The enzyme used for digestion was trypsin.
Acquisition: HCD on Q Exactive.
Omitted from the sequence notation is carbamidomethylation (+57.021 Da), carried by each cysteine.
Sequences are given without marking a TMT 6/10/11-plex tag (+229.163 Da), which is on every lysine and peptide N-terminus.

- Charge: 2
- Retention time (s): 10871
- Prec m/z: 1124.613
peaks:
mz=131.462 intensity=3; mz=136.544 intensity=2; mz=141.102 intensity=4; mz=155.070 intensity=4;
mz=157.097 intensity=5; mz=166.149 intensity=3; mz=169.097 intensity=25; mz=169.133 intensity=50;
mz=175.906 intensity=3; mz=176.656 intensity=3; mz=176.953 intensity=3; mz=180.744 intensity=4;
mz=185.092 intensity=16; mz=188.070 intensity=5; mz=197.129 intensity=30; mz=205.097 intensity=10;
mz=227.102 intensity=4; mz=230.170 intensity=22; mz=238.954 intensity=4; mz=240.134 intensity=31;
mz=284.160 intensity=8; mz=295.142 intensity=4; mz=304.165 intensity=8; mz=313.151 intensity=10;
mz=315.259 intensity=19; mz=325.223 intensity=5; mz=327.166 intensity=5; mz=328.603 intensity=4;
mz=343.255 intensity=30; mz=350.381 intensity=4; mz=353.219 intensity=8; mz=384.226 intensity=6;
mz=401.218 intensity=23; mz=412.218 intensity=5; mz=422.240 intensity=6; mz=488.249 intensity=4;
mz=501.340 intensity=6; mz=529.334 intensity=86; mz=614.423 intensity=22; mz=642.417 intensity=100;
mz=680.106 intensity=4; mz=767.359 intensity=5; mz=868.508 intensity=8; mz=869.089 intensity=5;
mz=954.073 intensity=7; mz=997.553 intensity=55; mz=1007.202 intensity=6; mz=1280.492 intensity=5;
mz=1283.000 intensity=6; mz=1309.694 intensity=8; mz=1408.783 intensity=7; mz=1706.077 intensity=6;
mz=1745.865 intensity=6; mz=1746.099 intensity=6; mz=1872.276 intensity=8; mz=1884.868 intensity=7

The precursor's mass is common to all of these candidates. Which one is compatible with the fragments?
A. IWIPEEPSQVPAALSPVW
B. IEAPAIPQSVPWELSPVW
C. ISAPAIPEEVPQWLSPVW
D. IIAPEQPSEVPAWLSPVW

A, i.e. IWIPEEPSQVPAALSPVW.

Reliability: 99%
Ions assigned:
141.102 → internal-PA-CO
157.097 → internal-PS-CO
169.097 → internal-PA
169.133 → internal-VP-CO
185.092 → internal-PS
197.129 → internal-VP
205.097 → y1
227.102 → internal-PE
230.170 → tag ion
240.134 → internal-PAA
284.160 → internal-SPV
295.142 → internal-PSQ-H2O
304.165 → y2
313.151 → internal-PSQ
315.259 → a1
343.255 → b1
353.219 → internal-PAAL
401.218 → y3
412.218 → internal-PSQV
488.249 → y4
501.340 → a2
529.334 → b2
614.423 → a3
642.417 → b3
868.508 → b5
997.553 → b6
1309.694 → b9